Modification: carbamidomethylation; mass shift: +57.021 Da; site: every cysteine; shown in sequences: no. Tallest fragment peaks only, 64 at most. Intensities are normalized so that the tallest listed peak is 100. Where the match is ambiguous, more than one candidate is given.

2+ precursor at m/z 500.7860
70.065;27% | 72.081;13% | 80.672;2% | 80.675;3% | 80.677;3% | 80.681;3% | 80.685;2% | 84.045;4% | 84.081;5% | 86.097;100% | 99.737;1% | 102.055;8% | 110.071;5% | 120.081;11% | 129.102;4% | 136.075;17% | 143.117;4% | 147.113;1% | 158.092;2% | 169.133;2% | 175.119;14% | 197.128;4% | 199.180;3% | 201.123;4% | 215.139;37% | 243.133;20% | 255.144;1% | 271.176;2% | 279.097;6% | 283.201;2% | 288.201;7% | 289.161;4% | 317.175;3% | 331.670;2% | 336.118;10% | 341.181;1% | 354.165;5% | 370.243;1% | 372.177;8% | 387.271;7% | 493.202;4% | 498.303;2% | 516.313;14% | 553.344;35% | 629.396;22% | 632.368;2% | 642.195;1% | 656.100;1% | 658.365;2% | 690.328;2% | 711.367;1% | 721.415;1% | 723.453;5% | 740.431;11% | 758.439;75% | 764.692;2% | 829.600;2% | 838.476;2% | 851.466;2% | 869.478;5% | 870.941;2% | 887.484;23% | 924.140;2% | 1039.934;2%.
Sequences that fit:
1. LEELEVLR, 0.50
2. IEELEVIR, 0.50
Leucine and isoleucine cannot be told apart here.
Neutral mass: 999.557 Da
Matched peaks (best match): 72.081 [V immonium] | 84.045 [E-H2O immonium] | 86.097 [L/I immonium] | 102.055 [E immonium] | 158.092 [y1-NH3] | 175.119 [y1] | 215.139 [a2] | 243.133 [b2] | 271.176 [y2-NH3] | 288.201 [y2] | 354.165 [b3-H2O] | 370.243 [y3-NH3] | 372.177 [b3] | 387.271 [y3] | 498.303 [y4-H2O] | 516.313 [y4] | 629.396 [y5] | 740.431 [y6-H2O] | 758.439 [y6] | 869.478 [y7-H2O] | 887.484 [y7]
Another precursor seems to contribute: YDGIPALPR/2 at m/z 501.27, with 279.097 [b2] | 336.118 [b3] | 553.344 [y5] | 723.453 [y7] | 838.476 [y8]

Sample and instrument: Taxonomy: Schistosoma mansoni. Experimental condition: material: esophageal fragment of adult worm; time: adult, 45 days after mouse infection. Cleavage enzyme: trypsin. MS/MS acquired on Q Exactive HF.